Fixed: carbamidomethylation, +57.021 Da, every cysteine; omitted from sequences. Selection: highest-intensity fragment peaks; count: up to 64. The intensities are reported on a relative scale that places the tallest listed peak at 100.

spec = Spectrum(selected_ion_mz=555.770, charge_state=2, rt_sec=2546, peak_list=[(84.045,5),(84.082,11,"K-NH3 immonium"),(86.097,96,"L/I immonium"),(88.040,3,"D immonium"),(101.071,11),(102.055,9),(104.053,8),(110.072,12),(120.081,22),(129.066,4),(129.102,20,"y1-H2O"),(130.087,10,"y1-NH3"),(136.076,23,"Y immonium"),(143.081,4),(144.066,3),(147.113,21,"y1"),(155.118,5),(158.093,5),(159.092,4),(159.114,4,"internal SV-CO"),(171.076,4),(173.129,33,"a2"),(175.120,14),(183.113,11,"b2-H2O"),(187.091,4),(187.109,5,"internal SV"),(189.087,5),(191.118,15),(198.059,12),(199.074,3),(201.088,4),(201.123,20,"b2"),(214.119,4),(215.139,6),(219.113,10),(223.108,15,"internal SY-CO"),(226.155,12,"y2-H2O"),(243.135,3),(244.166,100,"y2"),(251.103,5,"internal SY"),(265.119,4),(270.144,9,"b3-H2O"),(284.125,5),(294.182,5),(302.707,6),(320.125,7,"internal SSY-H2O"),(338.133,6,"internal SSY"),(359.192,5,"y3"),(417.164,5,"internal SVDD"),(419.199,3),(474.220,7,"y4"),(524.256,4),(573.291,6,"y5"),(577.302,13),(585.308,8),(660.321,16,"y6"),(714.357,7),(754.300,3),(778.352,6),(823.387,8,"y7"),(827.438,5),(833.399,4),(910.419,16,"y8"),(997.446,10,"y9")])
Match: LSSYSVDDPK (0.99)
Modifications: none
Molecular formula: C48H75N11O19
Monoisotopic mass: 1109.5241 Da
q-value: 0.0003
Species: Caenorhabditis elegans
Stretches of unproven order: none

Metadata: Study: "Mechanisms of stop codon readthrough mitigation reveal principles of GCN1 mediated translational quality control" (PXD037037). The study covers Caenorhabditis elegans and Homo sapiens. Protein cleavage by trypsin. Fragmentation by HCD; spectra measured on Q Exactive HF.